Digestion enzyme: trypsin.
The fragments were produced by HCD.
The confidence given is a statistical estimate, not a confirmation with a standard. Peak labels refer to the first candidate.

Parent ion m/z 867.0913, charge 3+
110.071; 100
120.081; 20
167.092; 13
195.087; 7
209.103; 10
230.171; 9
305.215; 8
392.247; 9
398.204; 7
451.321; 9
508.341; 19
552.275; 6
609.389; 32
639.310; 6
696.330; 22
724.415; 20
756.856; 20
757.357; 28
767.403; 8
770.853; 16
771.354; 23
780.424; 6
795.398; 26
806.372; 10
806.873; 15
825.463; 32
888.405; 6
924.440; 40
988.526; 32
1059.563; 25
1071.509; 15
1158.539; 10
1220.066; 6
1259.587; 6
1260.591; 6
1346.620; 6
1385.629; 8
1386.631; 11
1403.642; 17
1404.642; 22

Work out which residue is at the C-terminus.
That is lysine (K).

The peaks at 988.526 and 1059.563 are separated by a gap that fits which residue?
They sit 71.037 apart, and that matches alanine (A) (residue mass 71.037).

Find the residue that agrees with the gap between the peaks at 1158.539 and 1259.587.
For a gap of 101.048, the match is threonine (T), with residue mass 101.048.

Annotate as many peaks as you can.
| m/z | ion |
|---|---|
| 451.321 | y1 +K(+304.21) |
| 508.341 | y2 +G |
| 609.389 | y3 +T |
| 724.415 | y4 +D |
| 825.463 | y5 +T |
| 988.526 | y6 +Y |
| 1059.563 | y7 +A |
| 392.247 | b1 +(+304.21)-S |
| 552.275 | b2 +C(+57.02) |
| 639.310 | b3 +S |
| 696.330 | b4 +G |
| 795.398 | b5 +V |
| 924.440 | b6 +E |
| 1071.509 | b7 +F |
| 1158.539 | b8 +S |
| 1259.587 | b9 +T |
| 1346.620 | b10 +S |
| 1403.642 | b11 +G |
| 770.853 | b12²⁺ +H |
| 806.372 | b13²⁺ +A |
| 1385.629 | b11-H2O |
| 767.403 | a5 |
| 167.092 | internal GH-CO |
| 195.087 | internal GH |
| 209.103 | internal HA |
| 110.071 | imm. H |
| 120.081 | imm. F |
| 305.215 | intact tag |
| 771.354 | b12²⁺ 13C |
| 806.873 | b13²⁺ 13C |
| 1260.591 | b9 13C |
| 1386.631 | b11-H2O 13C |
| 1404.642 | b11 13C |

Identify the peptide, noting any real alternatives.
(+304.21)-SC(+57.02)SGVEFSTSGHAYTDTGK(+304.21) (confidence 99%)

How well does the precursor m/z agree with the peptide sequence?
The calculated m/z is 867.0912, so the error is +0.1 ppm.